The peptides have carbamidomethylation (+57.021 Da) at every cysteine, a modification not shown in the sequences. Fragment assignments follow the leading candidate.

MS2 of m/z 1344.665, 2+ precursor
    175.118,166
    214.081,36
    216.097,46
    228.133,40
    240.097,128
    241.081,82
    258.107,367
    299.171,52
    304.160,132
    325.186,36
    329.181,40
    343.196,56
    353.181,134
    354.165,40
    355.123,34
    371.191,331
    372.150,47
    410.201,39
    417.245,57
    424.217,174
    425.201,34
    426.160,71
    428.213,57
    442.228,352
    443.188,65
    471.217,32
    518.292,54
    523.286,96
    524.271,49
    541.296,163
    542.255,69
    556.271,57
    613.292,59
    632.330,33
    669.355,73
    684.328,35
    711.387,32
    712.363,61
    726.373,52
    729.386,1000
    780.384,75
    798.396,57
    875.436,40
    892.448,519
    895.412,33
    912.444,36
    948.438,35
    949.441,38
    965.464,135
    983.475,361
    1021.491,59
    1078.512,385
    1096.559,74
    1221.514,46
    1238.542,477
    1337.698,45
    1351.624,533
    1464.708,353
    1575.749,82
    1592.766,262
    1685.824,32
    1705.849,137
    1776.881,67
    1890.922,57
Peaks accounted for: 175.118 -> y1 +R | 304.160 -> y2 +E | 417.245 -> y3 +I | 518.292 -> y4 +T | 632.330 -> y5 +N | 729.386 -> y6 +P | 892.448 -> y7 +Y | 1021.491 -> y8 +E | 1078.512 -> y9 +G | 1238.542 -> y10 +C | 1351.624 -> y11 +L | 1464.708 -> y12 +I | 1592.766 -> y13 +Q | 1705.849 -> y14 +L | 1776.881 -> y15 +A | 1890.922 -> y16 +N | 258.107 -> b2 +(ac)-TN | 371.191 -> b3 +I | 442.228 -> b4 +A | 541.296 -> b5 +V | 669.355 -> b6 +Q | 798.396 -> b7 +E | 912.444 -> b8 +N | 983.475 -> b9 +A | 1096.559 -> b10 +L | 1337.698 -> b12 +QI | 712.363 -> y6-17 | 1221.514 -> y10-17 | 1575.749 -> y13-17 | 240.097 -> b2-18 | 241.081 -> b2-17 | 353.181 -> b3-18 | 354.165 -> b3-17 | 424.217 -> b4-18 | 425.201 -> b4-17 | 523.286 -> b5-18 | 524.271 -> b5-17 | 780.384 -> b7-18 | 895.412 -> b8-17 | 965.464 -> b9-18 | 343.196 -> a3 | 216.097 -> int NT | 228.133 -> int NI | 299.171 -> int NIA | 329.181 -> int NTI | 372.150 -> int QEN | 428.213 -> int AVQE | 443.188 -> int QENA | 471.217 -> int VQEN
Candidate: (ac)-TNIAVQENALQILCGEYPNTIER
Estimated confidence: likely, 65%
Other contenders: n/a
Precursor neutral mass: 2687.315 Da

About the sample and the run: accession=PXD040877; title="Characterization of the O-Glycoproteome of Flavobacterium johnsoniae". The sample was taken from Flavobacterium johnsoniae UW101. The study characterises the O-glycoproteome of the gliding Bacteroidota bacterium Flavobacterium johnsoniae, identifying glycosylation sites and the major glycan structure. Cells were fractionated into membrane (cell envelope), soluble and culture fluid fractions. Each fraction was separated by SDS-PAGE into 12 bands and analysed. Conditions of this sample: strain: UW101; extract: SDS-PAGE gel bands, trypsin digest. For digestion, trypsin was used. MS used: Orbitrap Fusion Lumos.